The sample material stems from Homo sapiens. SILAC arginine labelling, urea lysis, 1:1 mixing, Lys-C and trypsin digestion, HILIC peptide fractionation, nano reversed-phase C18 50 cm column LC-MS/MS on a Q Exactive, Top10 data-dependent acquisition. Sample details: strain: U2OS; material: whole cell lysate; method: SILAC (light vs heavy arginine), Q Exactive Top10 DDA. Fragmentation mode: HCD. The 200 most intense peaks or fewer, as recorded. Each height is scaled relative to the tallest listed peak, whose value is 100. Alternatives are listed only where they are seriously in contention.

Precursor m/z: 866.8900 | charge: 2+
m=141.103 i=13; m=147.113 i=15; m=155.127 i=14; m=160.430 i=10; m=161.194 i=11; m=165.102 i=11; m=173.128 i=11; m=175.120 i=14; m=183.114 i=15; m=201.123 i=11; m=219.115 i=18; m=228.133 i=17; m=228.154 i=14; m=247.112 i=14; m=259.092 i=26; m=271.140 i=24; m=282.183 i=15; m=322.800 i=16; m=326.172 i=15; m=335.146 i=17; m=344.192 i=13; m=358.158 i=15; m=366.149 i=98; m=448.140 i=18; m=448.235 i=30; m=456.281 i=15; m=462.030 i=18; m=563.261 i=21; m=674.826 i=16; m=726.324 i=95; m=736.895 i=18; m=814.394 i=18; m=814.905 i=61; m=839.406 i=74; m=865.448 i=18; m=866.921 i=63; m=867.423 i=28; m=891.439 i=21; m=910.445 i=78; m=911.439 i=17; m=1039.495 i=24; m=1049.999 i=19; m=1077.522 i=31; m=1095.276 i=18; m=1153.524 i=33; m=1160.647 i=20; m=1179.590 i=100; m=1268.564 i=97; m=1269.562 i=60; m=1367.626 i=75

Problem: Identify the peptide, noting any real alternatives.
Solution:
* AFM[Oxidation]VDNEAIYDIC[Carbamidomethyl]R, probability 99%

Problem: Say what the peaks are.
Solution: 175.120 = y(1); 219.115 = b(2); 247.112 = int. M[Oxidation]V; 335.146 = y(2); 366.149 = b(3); 448.235 = y(3); 563.261 = y(4); 726.324 = y(5); 839.406 = y(6); 910.445 = y(7); 1039.495 = y(8); 1153.524 = y(9); 1268.564 = y(10); 1269.562 = y(10) isotope; 1367.626 = y(11)

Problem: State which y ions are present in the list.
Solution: y1, y2, y3, y4, y5, y6, y7, y8, y9, y10 and y11.

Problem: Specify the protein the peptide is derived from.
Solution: Tubulin alpha-1A chain (TUBA1A, Q71U36), residues 201 to 214; it is shared, with other genes numbering 7.

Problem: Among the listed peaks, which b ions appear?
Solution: b2 and b3.